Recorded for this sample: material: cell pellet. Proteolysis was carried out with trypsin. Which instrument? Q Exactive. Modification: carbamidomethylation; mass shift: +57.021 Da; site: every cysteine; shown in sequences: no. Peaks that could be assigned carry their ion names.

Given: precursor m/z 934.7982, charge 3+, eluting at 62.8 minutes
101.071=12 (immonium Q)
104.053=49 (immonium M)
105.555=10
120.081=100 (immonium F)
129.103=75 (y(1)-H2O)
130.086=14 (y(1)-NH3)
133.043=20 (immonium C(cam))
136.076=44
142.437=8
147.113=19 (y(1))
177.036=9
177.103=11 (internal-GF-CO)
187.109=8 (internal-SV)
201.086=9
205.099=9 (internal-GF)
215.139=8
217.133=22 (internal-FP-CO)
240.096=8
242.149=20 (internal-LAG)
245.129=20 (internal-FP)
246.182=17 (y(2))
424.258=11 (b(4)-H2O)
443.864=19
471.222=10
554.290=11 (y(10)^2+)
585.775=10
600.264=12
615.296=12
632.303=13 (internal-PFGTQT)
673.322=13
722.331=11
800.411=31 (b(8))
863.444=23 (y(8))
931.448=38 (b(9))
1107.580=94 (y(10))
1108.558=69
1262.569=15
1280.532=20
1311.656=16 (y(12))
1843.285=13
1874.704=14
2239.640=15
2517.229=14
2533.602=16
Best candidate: KELAGSDVMTCSVIGFPFGTQTTEVK
Match probability: 90%
Precursor mass error: +4.0 ppm; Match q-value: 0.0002; Measured neutral mass: 2801.373 Da; Stretches of unproven order: K1-V8, T10-I14, G15-F16, P17-F18, G19-E24